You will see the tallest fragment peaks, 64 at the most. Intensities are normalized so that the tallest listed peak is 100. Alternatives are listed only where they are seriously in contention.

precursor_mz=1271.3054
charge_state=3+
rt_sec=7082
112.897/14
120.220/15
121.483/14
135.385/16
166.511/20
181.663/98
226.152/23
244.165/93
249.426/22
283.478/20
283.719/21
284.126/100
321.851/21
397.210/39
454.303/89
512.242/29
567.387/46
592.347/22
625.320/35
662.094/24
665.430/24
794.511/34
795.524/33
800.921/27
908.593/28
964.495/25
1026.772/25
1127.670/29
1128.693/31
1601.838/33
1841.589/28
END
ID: DLPADISTATLNETIDELNANPDC[Carbamidomethyl]TGYIVQLPLPK, very likely, 90%
Mods: carbamidomethylation on C24
Formula: C166H267N41O59S
Theoretical neutral mass: 3810.8874 Da
Bond coverage: 9 of 34
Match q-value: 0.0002
Protein's organism: Mycobacterium tuberculosis
Precursor neutral mass: 3810.894 Da
Residues the ladder does not order: D1-A4, S7-N21, P22-T25, G26-I28, V29-Q30, P32-L33, P34-K35
Labelled peaks:
| m/z | ion |
|---|---|
| 284.13 | int(PAD) |
| 244.17 | y2+ |
| 454.30 | y4+ |
| 567.39 | y5+ |
| 397.21 | b4+ |
| 625.32 | b6+ |
| 794.51 | y7+ |
| 512.24 | b5+ |
| 1127.67 | y10+ |
| 800.92 | y14++ |

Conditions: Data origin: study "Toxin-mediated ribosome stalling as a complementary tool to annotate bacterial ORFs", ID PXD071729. organism=Mycobacterium tuberculosis H37Rv. Protease for the digest: trypsin. Spectra from Orbitrap Eclipse.